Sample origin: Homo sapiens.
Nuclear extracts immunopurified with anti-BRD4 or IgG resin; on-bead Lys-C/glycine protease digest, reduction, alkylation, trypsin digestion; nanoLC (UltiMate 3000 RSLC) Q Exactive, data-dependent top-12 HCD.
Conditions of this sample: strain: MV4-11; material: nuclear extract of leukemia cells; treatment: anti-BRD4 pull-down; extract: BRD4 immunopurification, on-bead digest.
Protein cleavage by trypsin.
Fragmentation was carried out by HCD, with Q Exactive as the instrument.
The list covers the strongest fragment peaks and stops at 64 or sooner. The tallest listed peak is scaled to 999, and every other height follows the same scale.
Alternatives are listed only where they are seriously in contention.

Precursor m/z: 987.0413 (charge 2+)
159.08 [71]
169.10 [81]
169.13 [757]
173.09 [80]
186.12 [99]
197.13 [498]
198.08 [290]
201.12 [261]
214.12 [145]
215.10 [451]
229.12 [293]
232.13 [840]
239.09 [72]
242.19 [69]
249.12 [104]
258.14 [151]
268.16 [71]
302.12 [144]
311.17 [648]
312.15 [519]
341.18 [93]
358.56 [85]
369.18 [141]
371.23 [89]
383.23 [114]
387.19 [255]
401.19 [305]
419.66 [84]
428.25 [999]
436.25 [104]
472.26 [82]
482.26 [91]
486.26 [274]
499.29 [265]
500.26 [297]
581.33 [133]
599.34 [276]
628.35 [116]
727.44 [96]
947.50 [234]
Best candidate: VETGVLKPGM[Oxidation]VVTFAPVNV 60%; or VETGVLKP[Oxidation]GMVVTFAPVNV 30%
Precursor neutral mass: 1972.068 Da
Ions assigned (best match): 232.13 [y2] | 428.25 [y4] | 499.29 [y5] | 229.12 [b2] | 387.19 [b4] | 486.26 [b5] | 599.34 [b6] | 727.44 [b7] | 214.12 [y2-18] | 215.10 [y2-17] | 482.26 [y5-17] | 312.15 [b3-18] | 369.18 [b4-18] | 581.33 [b6-18] | 201.12 [a2] | 159.08 [int(TG)] | 169.10 [int(AP)] | 169.13 [int(PV-28)] | 197.13 [int(PV)] | 242.19 [int(LK)] | 249.12 [int(TF)] | 258.14 [int(TGV)] | 268.16 [int(APV)] | 302.12 [int(PGM[Oxidation])] | 311.17 [int(PVN)] | 371.23 [int(TGVL)] | 401.19 [int(PGM[Oxidation]V)]